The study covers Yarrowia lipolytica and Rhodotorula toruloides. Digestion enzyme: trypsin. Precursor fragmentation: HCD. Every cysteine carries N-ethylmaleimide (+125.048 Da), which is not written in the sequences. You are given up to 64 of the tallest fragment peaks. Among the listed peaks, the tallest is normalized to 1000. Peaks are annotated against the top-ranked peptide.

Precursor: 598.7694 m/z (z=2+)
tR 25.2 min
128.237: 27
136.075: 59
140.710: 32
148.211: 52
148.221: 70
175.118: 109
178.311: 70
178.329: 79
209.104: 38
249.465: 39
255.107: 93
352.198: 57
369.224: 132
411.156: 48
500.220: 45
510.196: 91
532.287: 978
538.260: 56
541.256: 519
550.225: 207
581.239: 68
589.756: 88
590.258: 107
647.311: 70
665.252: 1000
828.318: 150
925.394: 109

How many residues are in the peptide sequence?
Peptide length = 9 residues.

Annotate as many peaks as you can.
- 175.118: y1 +R
- 369.224: y3 +PP
- 532.287: y4 +Y
- 647.311: y5 +D
- 541.256: y8²⁺ +RYD
- 550.225: b4
- 665.252: b5 +D
- 828.318: b6 +Y
- 352.198: y3-NH3
- 255.107: b2-NH3
- 590.258: precursor-NH3²⁺
- 136.075: immonium Y

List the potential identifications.
DRYDDYPPR (confident)

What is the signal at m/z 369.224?
The identity of the m/z 369.224 peak is y3: the last 3 residues (PPR), charge 1+.